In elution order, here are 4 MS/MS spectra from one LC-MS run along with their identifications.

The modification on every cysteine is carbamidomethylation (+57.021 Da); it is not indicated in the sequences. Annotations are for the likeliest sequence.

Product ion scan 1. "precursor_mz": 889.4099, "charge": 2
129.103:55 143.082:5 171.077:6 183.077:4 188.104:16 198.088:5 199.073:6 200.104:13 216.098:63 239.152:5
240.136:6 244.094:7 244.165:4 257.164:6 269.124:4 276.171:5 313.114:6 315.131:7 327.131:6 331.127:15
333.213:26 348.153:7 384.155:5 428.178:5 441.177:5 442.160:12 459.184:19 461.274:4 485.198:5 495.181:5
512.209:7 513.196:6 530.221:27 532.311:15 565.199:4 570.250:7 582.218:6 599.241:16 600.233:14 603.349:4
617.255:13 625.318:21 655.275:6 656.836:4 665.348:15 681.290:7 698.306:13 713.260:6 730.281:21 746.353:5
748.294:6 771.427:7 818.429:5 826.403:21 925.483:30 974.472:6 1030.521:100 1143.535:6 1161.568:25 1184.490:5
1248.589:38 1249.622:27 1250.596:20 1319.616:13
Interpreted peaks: 333.213 = y3 +KVS, 461.274 = y4 +Q, 532.311 = y5 +A, 603.349 = y6 +A, 818.429 = y8 +NT, 1030.521 = y10 +PD, 1161.568 = y11 +M, 1248.589 = y12 +S, 1319.616 = y13 +A, 216.098 = b2 +NT, 331.127 = b3 +D, 459.184 = b4 +Q, 530.221 = b5 +A, 617.255 = b6 +S, 748.294 = b7 +M, 1143.535 = y11-H2O, 198.088 = b2-H2O, 199.073 = b2-NH3, 313.114 = b3-H2O, 441.177 = b4-H2O, 442.160 = b4-NH3, 512.209 = b5-H2O, 513.196 = b5-NH3, 599.241 = b6-H2O, 600.233 = b6-NH3, 730.281 = b7-H2O, 188.104 = a2, 143.082 = int(AA), 200.104 = int(QA), 244.094 = int(DQ), 257.164 = int(QK), 315.131 = int(DQA), 327.131 = int(PDN), 428.178 = int(PDNT), 570.250 = int(PDNTAA)
Peptide call: NTDQASMPDNTAAQKVS 0.99
Theoretical neutral mass: 1776.7948 Da | Order not fixed by the main ion series: N1-T2, P8-D9, N10-T11, K15-S17

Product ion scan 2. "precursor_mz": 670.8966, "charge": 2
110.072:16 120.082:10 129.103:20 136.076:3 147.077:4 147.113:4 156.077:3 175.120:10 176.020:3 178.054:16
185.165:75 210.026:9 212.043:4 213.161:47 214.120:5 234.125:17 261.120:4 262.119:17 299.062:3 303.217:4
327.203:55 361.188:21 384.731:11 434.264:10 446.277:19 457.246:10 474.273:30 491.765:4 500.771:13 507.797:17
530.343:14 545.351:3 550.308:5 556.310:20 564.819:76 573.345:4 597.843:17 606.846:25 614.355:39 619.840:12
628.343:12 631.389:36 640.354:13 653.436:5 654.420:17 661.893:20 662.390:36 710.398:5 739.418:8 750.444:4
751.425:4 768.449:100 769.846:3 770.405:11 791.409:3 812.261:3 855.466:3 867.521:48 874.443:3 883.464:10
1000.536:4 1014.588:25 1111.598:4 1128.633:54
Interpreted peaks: 147.113 = y1 +K, 303.217 = y2 +R, 530.343 = y4 +NL, 631.389 = y5 +T, 768.449 = y6 +H, 384.731 = y6^2, 867.521 = y7 +V, 434.264 = y7^2, 1014.588 = y8 +F, 507.797 = y8^2, 1128.633 = y9 +N, 564.819 = y9^2, 614.355 = y10^2 +V, 213.161 = b2 +IV, 327.203 = b3 +N, 474.273 = b4 +F, 573.345 = b5 +V, 710.398 = b6 +H, 597.843 = b10^2, 129.103 = y1-H2O, 750.444 = y6-H2O, 751.425 = y6-NH3, 1111.598 = y9-NH3, 457.246 = b4-NH3, 556.310 = b5-NH3, 185.165 = a2, 446.277 = a4, 545.351 = a5, 661.893 = precursor-H2O^2, 662.390 = precursor-NH3^2, 214.120 = int(VN), 234.125 = int(NF-CO), 262.119 = int(NF), 361.188 = int(VNF), 110.072 = imm H, 120.082 = imm F
Peptide call: IVNFVHTNLRK 0.99
Theoretical neutral mass: 1339.7725 Da | Order not fixed by the main ion series: N8-L9

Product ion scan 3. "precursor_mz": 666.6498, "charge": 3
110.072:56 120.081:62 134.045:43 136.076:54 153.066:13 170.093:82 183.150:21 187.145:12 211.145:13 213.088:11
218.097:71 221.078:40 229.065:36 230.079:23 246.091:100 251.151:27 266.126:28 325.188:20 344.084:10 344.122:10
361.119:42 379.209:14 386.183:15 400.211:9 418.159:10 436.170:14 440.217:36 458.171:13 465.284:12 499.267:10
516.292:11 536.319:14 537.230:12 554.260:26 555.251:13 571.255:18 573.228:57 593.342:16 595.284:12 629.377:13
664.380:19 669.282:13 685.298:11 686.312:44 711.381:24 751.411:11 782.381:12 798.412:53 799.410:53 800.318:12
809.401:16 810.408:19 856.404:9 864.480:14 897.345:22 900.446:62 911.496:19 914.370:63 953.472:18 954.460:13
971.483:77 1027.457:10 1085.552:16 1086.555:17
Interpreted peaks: 134.045 = y1 +D, 221.078 = y2 +S, 436.170 = y4 +QS, 573.228 = y5 +H, 686.312 = y6 +L, 900.446 = y8 +TL, 971.483 = y9 +A, 246.091 = b2 +NM, 361.119 = b3 +D, 458.171 = b4 +P, 571.255 = b5 +L, 685.298 = b6 +N, 914.370 = b8 +DN, 1027.457 = b9 +I, 418.159 = y4-H2O, 669.282 = y6-NH3, 953.472 = y9-H2O, 954.460 = y9-NH3, 810.408 = y15-H2O^2, 229.065 = b2-NH3, 897.345 = b8-NH3, 218.097 = a2, 183.150 = int(PL-CO), 211.145 = int(PL), 213.088 = int(DP), 230.079 = int(ND), 251.151 = int(LH), 266.126 = int(HQ), 325.188 = int(PLN), 344.122 = int(NDN), 379.209 = int(LHQ), 440.217 = int(DPLN), 465.284 = int(TLLH), 554.260 = int(PLNDN), 110.072 = imm H
Peptide call: NMDPLNDNIATLLHQSSD 0.99
Theoretical neutral mass: 1996.9160 Da | Order not fixed by the main ion series: N1-M2, D7-N8, T11-L12, Q15-S16

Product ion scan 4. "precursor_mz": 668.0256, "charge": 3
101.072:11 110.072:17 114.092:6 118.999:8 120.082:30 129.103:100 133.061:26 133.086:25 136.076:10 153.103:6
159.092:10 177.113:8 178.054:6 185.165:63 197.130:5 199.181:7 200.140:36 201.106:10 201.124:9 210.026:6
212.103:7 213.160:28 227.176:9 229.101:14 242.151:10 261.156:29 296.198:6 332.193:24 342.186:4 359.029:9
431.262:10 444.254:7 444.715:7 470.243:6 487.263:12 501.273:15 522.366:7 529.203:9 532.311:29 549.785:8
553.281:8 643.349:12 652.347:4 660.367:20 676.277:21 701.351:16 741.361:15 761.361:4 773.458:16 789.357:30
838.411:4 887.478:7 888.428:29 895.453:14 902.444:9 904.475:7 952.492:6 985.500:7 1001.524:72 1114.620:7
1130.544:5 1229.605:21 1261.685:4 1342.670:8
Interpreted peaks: 133.061 = y1 +N, 261.156 = y2 +K, 332.193 = y3 +A, 431.262 = y4 +V, 532.311 = y5 +T, 660.367 = y6 +Q, 773.458 = y7 +L, 501.273 = y9^2 +PM, 1114.620 = y10 +L, 1261.685 = y11 +F, 895.453 = y15^2, 213.160 = b2 +VL, 741.361 = b6, 888.428 = b7 +F, 444.715 = b7^2, 1001.524 = b8 +L, 549.785 = b9^2 +P, 1229.605 = b10 +M, 1342.670 = b11 +L, 643.349 = y6-NH3, 887.478 = y8-NH3, 185.165 = a2, 200.140 = int(AK), 201.106 = int(PM-CO), 201.124 = int(TV), 229.101 = int(PM), 242.151 = int(LQ), 342.186 = int(LPM), 470.243 = int(PMLQ), 529.203 = int(DFEH), 101.072 = imm Q, 110.072 = imm H, 120.082 = imm F
Peptide call: VLDFEHFLPMLQTVAKN 0.99
Theoretical neutral mass: 2001.0394 Da | Order not fixed by the main ion series: V1-L2, D3-H6

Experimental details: The sample was prepared from Homo sapiens. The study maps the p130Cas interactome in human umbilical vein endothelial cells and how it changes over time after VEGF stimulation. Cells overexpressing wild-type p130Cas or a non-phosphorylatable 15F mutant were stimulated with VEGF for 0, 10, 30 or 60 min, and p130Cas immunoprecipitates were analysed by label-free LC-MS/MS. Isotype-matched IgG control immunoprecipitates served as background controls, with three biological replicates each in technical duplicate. Fragmented by HCD.